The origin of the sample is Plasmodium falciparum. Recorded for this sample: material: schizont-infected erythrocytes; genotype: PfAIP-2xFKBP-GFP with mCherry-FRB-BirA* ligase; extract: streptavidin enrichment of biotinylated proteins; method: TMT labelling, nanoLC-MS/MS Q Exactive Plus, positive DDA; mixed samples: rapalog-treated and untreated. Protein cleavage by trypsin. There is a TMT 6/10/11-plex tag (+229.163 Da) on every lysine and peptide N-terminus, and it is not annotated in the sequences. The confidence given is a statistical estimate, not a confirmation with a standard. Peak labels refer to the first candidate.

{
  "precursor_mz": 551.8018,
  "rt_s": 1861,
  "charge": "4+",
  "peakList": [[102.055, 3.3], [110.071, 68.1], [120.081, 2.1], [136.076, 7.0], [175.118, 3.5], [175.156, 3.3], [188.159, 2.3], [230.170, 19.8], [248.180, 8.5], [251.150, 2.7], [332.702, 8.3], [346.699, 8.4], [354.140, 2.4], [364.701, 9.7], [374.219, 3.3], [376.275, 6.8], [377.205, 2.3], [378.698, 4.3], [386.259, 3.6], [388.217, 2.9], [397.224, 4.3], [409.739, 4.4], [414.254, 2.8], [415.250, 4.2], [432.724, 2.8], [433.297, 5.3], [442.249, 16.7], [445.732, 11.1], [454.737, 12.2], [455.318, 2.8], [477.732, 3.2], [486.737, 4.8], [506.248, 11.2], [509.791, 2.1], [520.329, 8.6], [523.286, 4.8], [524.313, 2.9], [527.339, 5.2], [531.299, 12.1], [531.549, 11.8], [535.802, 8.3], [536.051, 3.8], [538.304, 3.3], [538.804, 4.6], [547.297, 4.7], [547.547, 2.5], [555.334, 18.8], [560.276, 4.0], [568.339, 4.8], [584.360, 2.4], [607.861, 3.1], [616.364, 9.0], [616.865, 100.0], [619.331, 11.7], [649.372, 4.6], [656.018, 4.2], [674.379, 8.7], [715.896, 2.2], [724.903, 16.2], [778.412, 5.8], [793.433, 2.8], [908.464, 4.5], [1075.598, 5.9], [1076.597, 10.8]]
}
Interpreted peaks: y1 +K 376.275; y2 +G 433.297; y3 +S 520.329; y4 +E 649.372; y5 +E 778.412; y6^2+ +K 568.339; y7^2+ +P 616.865; y8^2+ +D 674.379; y9^2+ +T 724.903; y10^2+ +H 793.433; b1 +M(+15.99) 377.205; b2 +E 506.248; b3 +L 619.331; b4^2+ +H 378.698; b6^2+ +TD 486.737; y7-18^2+ 607.861; y9-18^2+ 715.896; b2-64 442.249; b3-64 555.334; b6-64 908.464; b6-18^2+ 477.732; precursor-64^4+ 535.802; precursor-18^4+ 547.297; precursor-17^4+ 547.547; LH internal 251.150; HTD internal 354.140; PK internal 455.318; PKE internal 584.360; immonium E 102.055; immonium H 110.071; intact tag 230.170; precursor-64^4+ isotope 536.051
Call: M(+15.99)ELHTDPKEESGK (99%)
Modifications: oxidation on M1
Elemental formula: C86[13C]12H161N20[15N]3O31S
Bonds covered: 12 of 12
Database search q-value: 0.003
Protein: Small ribosomal subunit protein eS1 (RPS3A, O97313)
Organism: Plasmodium falciparum
Peptide ends: one end was not made by the enzyme
Order taken from the database: none